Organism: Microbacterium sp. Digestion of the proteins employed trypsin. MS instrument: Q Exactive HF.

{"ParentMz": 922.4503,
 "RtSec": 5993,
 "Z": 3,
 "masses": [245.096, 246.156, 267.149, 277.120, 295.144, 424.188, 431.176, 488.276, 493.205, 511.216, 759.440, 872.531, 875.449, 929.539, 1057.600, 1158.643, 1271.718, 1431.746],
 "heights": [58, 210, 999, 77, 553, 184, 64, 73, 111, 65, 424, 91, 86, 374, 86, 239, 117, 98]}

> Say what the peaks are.
internal-PM[Oxidation] (245.096); y2 (246.156); a2 (267.149); internal-FE (277.120); b2 (295.144); b3 (424.188); internal-SIDD (431.176); y4 (488.276); b4-H2O (493.205); b4 (511.216); y7 (759.440); y8 (872.531); y9 (929.539); y10 (1057.600); y11 (1158.643); y12 (1271.718); y13 (1431.746)

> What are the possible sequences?
* FFESIDDVPM[Oxidation]HC[Carbamidomethyl]ITQGLGTILEAR (prob. 0.98)

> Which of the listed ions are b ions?
b2, b3 and b4.

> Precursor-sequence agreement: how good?
Calc. m/z 922.4473, error +3.3 ppm.

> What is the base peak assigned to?
The peak at m/z 267.149 comes from a2, that is, the first 2 residues (FF), charge 1+, minus CO.

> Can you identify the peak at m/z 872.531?
Peak at m/z 872.531, assigned y8: the last 8 residues (LGTILEAR), charge 1+.